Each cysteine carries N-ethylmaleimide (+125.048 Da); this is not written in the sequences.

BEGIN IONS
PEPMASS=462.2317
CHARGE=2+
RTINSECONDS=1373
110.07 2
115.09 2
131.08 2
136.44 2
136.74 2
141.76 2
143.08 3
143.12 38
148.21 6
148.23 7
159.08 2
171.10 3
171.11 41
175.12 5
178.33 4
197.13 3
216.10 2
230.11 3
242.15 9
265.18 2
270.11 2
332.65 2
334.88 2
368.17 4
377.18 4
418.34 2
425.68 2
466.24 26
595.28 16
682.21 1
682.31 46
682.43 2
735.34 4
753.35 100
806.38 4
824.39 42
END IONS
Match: VAASEGFSR (99%)
Mods: none
Molecular formula: C39H62N12O14
Calculated monoisotopic mass: 922.4508 Da
Precursor error: -2.2 ppm
Intensity explained: 89%
Bond coverage: 6 of 8
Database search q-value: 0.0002
Specificity: one end was not made by the enzyme
Residues whose order the peaks leave open: G6-S8
Peaks accounted for: y1 at 175.12 | y4 at 466.24 | y5 at 595.28 | y6 at 682.31 | y7 at 753.35 | y7²⁺ at 377.18 | y8 at 824.39 | b2 at 171.11 | b3 at 242.15 | y6-H2O²⁺ at 332.65 | y7-H2O at 735.34 | y7-H2O²⁺ at 368.17 | y8-H2O at 806.38 | a2 at 143.12 | int(AA-CO) at 115.09 | int(AS-CO) at 131.08 | int(AA) at 143.08 | int(AS) at 159.08 | int(AAS) at 230.11

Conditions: Organisms in this study: Yarrowia lipolytica and Rhodotorula toruloides. The sample was digested using trypsin. Which fragmentation method? HCD.